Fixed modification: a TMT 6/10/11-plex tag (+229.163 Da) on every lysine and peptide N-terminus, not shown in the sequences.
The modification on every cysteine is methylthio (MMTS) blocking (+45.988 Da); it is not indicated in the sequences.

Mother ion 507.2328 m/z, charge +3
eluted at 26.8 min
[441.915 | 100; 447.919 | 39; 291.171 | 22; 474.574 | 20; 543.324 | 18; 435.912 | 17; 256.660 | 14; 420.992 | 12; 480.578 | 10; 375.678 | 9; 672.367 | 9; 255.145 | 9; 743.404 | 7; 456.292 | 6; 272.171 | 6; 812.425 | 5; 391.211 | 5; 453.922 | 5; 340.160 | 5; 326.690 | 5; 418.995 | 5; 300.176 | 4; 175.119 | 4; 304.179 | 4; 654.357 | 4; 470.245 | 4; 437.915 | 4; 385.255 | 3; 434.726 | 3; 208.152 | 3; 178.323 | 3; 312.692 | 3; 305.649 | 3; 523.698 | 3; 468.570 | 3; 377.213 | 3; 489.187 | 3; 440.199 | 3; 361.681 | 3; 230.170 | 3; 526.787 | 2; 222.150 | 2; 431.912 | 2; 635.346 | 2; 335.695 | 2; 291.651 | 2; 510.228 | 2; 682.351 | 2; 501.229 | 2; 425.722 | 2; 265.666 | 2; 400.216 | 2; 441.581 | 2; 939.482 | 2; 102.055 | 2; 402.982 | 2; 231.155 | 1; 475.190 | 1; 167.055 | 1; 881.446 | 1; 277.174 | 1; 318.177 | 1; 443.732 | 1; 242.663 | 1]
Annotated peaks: 175.119 -> y1, 272.171 -> y2, 385.255 -> y3, 456.292 -> y4, 543.324 -> y5, 672.367 -> y6, 743.404 -> y7, 222.150 -> b2++, 305.649 -> b3++, 489.187 -> b6++, 255.145 -> y2-NH3, 654.357 -> y6-H2O, 812.425 -> y8-H3PO4, 256.660 -> b3-H3PO4++, 340.160 -> b4-H3PO4++, 375.678 -> b5-H3PO4++, 440.199 -> b6-H3PO4++, 523.698 -> b7-H2O++, 474.574 -> parent-H3PO4+++, 501.229 -> parent-H2O+++, 102.055 -> Imm-E, 230.170 -> whole tag
Putative IDs: {"RGS[Phospho]S[Phospho]AESALPR": "99%"}
Mods: phosphorylation on S3 and phosphorylation on S4
Calculated mass: 1518.6796 Da
Precursor error: -2.0 ppm
Share of listed intensity explained: 32%
Bonds covered: 9 of 10
Organism: Mus musculus
Observed mass: 1518.677 Da

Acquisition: Biological source: Mus musculus. Conditions of this sample: strain: C57BL/6J; material: quadriceps muscle; extract: TiO2 phosphopeptide enrichment (acetyl-lysine flow-through); sex: female; mixed groups: young, aged, aged + Corylin, pooled reference. The proteins were cleaved with trypsin. The data come from Orbitrap Fusion Lumos.